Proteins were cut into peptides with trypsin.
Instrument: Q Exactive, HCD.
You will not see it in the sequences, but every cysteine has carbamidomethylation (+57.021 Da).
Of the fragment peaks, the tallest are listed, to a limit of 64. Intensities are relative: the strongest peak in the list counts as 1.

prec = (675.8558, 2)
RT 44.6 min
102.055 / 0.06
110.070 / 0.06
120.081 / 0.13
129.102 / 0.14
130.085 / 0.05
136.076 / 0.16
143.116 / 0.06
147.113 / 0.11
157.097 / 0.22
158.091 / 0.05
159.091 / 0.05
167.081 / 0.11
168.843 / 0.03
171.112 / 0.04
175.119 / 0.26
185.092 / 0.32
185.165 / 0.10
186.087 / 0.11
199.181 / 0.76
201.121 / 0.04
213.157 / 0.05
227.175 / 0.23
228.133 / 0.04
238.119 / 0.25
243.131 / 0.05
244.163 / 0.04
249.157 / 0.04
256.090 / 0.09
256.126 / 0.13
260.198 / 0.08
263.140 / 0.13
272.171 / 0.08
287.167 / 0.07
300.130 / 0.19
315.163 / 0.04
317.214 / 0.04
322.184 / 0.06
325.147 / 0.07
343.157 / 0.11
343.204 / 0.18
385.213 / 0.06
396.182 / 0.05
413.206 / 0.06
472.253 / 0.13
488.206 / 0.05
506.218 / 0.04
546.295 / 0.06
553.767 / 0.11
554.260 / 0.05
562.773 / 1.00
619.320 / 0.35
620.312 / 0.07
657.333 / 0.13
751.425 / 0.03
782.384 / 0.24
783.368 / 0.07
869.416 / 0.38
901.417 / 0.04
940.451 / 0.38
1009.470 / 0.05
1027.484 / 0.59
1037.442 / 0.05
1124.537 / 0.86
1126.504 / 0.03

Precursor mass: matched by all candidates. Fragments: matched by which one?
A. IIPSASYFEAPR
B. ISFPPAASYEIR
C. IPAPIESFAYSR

A

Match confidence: secure, 99%
Interpreted peaks: 102.055 -> imm(E), 120.081 -> imm(F), 136.076 -> imm(Y), 157.097 -> PS-CO internal, 158.091 -> y1-NH3, 167.081 -> PS-H2O internal, 175.119 -> y1, 185.092 -> PS internal, 199.181 -> a2, 227.175 -> b2, 272.171 -> y2, 472.253 -> y4, 553.767 -> y10-H2O++, 554.260 -> y10-NH3++, 562.773 -> y10++, 619.320 -> y5, 782.384 -> y6, 869.416 -> y7, 940.451 -> y8, 1009.470 -> y9-H2O, 1027.484 -> y9, 1124.537 -> y10